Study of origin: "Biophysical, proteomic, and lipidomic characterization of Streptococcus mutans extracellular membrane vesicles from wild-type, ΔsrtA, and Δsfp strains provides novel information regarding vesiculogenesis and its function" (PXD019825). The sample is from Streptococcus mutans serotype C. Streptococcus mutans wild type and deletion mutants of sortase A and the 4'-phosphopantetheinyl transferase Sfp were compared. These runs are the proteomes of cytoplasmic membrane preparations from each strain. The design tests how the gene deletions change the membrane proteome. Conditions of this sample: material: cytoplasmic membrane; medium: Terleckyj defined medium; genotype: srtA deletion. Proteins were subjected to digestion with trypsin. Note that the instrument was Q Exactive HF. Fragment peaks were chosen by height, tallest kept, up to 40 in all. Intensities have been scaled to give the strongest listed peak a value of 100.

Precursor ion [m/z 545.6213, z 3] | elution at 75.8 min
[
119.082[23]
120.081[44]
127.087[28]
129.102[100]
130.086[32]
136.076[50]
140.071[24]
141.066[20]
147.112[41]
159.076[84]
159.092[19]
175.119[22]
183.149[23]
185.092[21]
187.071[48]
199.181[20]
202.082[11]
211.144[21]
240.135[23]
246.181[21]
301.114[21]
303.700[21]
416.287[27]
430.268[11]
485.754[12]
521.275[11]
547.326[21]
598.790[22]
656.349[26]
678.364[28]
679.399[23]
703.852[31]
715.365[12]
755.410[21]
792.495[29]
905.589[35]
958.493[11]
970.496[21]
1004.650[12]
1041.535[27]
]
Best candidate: TQEKLDLEMMGLVK
P(correct): 0.90
Molecular formula: C70H123N17O23S2
Mass error: +0.1 ppm
Share of listed intensity explained: 26%
Cleavages seen: 6 of 13
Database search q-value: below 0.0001
Taxon: Streptococcus mutans
Measured neutral mass: 1633.842 Da
Peak assignments:
129.102: y1-18
147.112: y1
130.086: y1-17
678.364: y6
416.287: y4
246.181: y2
547.326: y5
715.365: b6